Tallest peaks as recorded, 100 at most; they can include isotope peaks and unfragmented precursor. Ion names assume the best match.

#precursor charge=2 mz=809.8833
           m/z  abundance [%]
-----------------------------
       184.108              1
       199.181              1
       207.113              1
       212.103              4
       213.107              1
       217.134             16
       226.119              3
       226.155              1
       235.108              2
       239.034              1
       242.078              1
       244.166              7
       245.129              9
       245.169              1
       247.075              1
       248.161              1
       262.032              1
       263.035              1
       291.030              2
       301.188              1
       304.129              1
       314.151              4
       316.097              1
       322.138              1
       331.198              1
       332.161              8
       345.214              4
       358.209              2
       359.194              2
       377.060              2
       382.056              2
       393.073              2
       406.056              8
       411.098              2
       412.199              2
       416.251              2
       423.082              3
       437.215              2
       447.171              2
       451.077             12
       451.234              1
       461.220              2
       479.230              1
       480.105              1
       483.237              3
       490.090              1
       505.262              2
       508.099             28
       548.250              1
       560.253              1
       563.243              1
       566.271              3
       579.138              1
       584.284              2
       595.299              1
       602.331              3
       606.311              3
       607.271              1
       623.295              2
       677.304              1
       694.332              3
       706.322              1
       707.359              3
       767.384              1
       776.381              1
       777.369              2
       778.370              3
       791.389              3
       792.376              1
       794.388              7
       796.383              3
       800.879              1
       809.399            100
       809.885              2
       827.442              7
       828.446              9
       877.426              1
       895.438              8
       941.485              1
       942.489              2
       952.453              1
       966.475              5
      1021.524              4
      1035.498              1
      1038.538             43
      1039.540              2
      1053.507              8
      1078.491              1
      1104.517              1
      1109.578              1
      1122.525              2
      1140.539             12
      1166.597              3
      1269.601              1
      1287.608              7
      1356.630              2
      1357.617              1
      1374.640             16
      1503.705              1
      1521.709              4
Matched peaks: {"217.134": "a2", "245.129": "b2", "248.161": "y2", "304.129": "int(SFS-H2O)", "314.151": "b3-H2O", "322.138": "int(SFS)", "332.161": "b3", "358.209": "y3-H2O", "359.194": "y3-NH3", "451.234": "a4", "461.220": "b4-H2O", "479.230": "b4", "505.262": "y4", "548.250": "b5-H2O", "606.311": "y5", "706.322": "b7-H2O", "707.359": "y6", "776.381": "y7-H2O", "777.369": "y7-NH3", "794.388": "y7", "800.879": "precursor-H2O++", "809.885": "precursor++", "877.426": "y8-H2O", "895.438": "y8", "966.475": "y9", "1035.498": "y10-H2O", "1053.507": "y10", "1122.525": "y11-H2O", "1140.539": "y11", "1269.601": "y12-H2O", "1287.608": "y12", "1356.630": "y13-H2O", "1374.640": "y13", "1503.705": "y14-H2O", "1521.709": "y14"}
Peptide: PFSFSSATSTTEQTK
Probability correct: 99%
Modified residues: none | Chemical formula: C70H107N17O27 | Error: -0.1 ppm | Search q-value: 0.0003 | Protein match: Nucleoporin NUP2 (NUP2, P32499) | Measured neutral mass: 1617.752 Da | Stretches of unproven order: E12-Q13, T14-K15

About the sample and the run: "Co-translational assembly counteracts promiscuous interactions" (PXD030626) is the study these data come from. Sampled organism(s): Saccharomyces cerevisiae. Conditions of this sample: material: affinity pull-down eluate. The digesting enzyme was trypsin. Instrument = Orbitrap Fusion Lumos. Processing: isotope clusters collapsed and converted to charge 1; other peaks left as measured.